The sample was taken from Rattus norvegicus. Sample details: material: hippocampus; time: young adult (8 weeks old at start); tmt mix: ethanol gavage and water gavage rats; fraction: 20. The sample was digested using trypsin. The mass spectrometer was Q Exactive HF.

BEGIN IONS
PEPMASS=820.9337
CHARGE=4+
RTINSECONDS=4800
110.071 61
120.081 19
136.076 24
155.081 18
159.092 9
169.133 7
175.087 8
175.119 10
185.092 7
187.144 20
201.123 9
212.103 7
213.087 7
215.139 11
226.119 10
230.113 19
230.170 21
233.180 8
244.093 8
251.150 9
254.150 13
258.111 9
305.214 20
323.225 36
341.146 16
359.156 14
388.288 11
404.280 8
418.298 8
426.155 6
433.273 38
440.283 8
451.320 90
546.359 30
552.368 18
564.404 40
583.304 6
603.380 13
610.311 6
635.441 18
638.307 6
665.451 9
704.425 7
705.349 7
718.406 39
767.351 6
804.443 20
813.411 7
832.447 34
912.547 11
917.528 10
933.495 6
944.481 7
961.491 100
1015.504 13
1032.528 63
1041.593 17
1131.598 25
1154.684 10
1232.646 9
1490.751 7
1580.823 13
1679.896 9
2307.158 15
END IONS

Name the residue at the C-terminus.
Lysine, written K.

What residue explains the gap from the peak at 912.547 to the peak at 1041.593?
The interval measures 129.046 and matches glutamate (E), residue mass 129.043.

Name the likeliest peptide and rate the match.
  (+304.21)-QLGDNEAVTQEIVGC(+57.02)AHLENYALK(+304.21), high

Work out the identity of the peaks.
961.491 b(6), 451.320 y(1), 1032.528 b(7), 110.071 Imm-H, 564.404 y(2), 718.406 b(4), 433.273 b(1), 832.447 b(5), 546.359 b(2), 1131.598 b(8), 136.076 Imm-Y, 305.214 intact tag, 230.113 int. TQ, 635.441 y(3), 1041.593 y(6), 341.146 int. TQE-H2O, 359.156 int. TQE, 603.380 b(3), 1015.504 b(7)-NH3, 912.547 y(5), 1154.684 y(7), 258.111 int. QE, 251.150 int. HL, 201.123 int. VT, 1232.646 b(9), 244.093 int. NE, 212.103 int. TQ-H2O, 426.155 int. GC(+57.02)AH, 933.495 a(6)

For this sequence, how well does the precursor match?
Calculated m/z 820.9336 implies an error of +0.1 ppm.

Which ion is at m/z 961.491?
The signal at m/z 961.491 corresponds to b(6), namely the first 6 residues (QLGDNE), charge 1+.